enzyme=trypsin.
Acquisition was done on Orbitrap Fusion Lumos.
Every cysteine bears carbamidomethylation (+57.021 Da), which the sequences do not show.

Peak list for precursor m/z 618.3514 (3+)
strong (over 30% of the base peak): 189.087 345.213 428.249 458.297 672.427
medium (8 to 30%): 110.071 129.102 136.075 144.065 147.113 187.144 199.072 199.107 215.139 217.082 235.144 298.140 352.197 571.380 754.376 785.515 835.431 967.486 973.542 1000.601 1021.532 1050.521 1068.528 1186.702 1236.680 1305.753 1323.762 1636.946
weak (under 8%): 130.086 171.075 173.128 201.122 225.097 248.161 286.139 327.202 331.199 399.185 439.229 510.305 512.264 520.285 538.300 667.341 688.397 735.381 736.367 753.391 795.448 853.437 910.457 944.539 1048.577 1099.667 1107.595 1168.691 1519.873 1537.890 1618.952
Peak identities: y1 = 147.113, y2 = 248.161, y3 = 345.213, y4 = 458.297, y5 = 571.380, y6 = 672.427, y7 = 785.515, y10 = 1000.601, y11 = 1099.667, y12 = 1186.702, y13 = 1323.762, y15 = 1537.890, y16 = 1636.946, b2 = 217.082, b6 = 667.341, b7 = 754.376, b8 = 853.437, b9 = 910.457, b10 = 967.486, b11 = 1068.528, y1-H2O = 129.102, y1-NH3 = 130.086, y3-H2O = 327.202, y12-H2O = 1168.691, y13-H2O = 1305.753, y15-H2O = 1519.873, y16-H2O = 1618.952, b2-H2O = 199.072, b3-H2O = 298.140, b4-H2O = 399.185, b7-H2O = 736.367, b8-H2O = 835.431, b11-H2O = 1050.521, a2 = 189.087, internal TV-CO = 173.128, internal TI-CO = 187.144, internal PT = 199.107, internal TV = 201.122, internal TI = 215.139, internal HS = 225.097, internal TIH = 352.197, internal TIHS = 439.229, immonium H = 110.071
Possible identities:
1. DTVTIHSVGGTITILPTK, 0.99
Molecular formula: C82H141N21O27
Calculated mass: 1852.0306 Da
Mass error: +1.0 ppm
Bond coverage: 15 of 17
Measured neutral mass: 1852.032 Da
Order not fixed by the main ion series: D1-T2, T4-I5